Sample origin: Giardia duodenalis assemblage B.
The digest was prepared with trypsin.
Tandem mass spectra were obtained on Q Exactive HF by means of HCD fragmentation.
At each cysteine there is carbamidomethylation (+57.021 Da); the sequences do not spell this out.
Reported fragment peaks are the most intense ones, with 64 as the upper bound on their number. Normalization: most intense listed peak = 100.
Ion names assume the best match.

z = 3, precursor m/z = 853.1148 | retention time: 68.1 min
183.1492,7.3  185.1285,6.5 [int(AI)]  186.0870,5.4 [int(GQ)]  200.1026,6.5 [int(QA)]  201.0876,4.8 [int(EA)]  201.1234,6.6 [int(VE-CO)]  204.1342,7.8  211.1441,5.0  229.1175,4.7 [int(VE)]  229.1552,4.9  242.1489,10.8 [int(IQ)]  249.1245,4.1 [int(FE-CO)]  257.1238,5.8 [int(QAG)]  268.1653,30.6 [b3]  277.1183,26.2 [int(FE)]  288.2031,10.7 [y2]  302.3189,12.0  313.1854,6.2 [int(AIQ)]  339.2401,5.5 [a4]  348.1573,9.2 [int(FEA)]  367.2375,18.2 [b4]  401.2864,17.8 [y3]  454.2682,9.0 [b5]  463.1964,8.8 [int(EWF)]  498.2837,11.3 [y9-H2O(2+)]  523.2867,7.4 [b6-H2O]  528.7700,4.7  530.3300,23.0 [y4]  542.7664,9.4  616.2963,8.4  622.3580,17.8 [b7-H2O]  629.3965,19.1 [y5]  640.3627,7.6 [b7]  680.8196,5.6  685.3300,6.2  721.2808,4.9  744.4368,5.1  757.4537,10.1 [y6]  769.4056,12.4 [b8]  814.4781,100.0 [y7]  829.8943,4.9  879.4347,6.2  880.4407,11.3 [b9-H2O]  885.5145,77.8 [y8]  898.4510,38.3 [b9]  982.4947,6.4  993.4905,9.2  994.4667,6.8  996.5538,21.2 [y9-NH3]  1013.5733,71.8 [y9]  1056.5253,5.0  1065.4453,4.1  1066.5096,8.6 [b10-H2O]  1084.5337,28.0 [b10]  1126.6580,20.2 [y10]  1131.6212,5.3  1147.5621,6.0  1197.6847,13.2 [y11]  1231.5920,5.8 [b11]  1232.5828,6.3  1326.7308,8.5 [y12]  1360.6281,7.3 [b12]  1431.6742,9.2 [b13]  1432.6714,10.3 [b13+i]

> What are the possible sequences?
PAVVSSVEEWFEAIQAGQVELIR, probability 99%